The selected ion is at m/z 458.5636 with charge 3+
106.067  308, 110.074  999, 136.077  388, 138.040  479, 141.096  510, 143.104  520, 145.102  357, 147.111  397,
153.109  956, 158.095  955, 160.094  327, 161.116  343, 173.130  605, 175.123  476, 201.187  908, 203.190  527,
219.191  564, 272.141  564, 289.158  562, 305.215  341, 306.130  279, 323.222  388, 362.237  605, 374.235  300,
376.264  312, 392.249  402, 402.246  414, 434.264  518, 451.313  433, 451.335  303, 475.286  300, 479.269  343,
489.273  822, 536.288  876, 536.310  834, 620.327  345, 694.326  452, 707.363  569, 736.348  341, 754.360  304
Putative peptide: [+304.2054]-SSGMSMSIGGR (prob. 99%)
PTMs: an iTRAQ 8-plex tag on the N-terminus
Explained intensity: 29%
Precursor neutral mass: 1372.669 Da
Fragment assignments: 158.10 y1-NH3, 289.16 y3, 392.25 b1, 402.25 y4, 479.27 b2, 489.27 y5, 536.29 b3, 620.33 y6, 707.36 y7, 736.35 b5-H2O, 754.36 b5

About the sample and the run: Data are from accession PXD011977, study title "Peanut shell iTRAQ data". Material from Arachis hypogaea was analysed. Sample conditions: run type: fraction series; material: shell; extract: high-pH reversed-phase peptide fraction; itraq channels: mixed treatment conditions. The peptides result from digestion with trypsin. For these measurements the instrument was TripleTOF 5600.